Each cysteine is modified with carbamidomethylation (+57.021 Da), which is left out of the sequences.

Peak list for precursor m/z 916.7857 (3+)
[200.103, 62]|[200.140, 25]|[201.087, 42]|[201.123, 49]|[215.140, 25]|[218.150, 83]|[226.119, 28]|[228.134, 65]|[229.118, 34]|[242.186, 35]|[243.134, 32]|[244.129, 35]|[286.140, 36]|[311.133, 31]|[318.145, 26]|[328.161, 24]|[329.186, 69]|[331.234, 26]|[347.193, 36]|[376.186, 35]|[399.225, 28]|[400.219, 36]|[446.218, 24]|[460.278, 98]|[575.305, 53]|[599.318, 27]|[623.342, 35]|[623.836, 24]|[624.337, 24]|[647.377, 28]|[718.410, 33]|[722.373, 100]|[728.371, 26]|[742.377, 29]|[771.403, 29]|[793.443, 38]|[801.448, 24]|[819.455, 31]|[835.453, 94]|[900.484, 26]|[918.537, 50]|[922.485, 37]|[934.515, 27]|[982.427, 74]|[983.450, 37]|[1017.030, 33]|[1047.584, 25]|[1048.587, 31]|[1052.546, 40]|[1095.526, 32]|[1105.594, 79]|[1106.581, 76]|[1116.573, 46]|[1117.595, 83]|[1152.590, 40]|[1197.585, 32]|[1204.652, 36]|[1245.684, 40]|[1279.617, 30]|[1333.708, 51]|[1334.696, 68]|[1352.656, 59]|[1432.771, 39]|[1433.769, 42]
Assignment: RSQLSSCYLTTVSDDLEGIYEALK (confidence 0.85)
Modifications: only the fixed ones; Monoisotopic mass: 2747.3324 Da; Precursor error: +1.1 ppm; Source protein: Ribonucleoside-diphosphate reductase (nrdA, Q1LIR6); Location: 370-393; Precursor neutral mass: 2747.335 Da
Assigned peaks: {"y3+": 331.234, "y4+": 460.278, "y5+": 623.342, "y6-H2O+": 718.410, "y7+": 793.443, "y8+": 922.485, "b8+": 982.427, "b9+": 1095.526, "b11-H2O+": 1279.617, "y12+": 1352.656}
Probable co-eluting peptide: LKEIYATVQAQLAEAGVEADKVEVGNVLFDLEAK, 4+, precursor 915.99. Ions: y2+ 218.150, b2+ 242.186, y3+ 347.193, y5+ 575.305, b5+ 647.377, y6+ 722.373, y7+ 835.453, y10+ 1105.594, y11+ 1204.652, b11+ 1245.684, y12+ 1333.708, y13+ 1432.771

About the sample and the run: Sample: Cupriavidus metallidurans CH34. The sample: medium: Tris-buffered mineral salt medium with sodium gluconate. Enzyme: trypsin. The measurements used Orbitrap Exploris 480 as the mass spectrometer and HCD for fragmentation.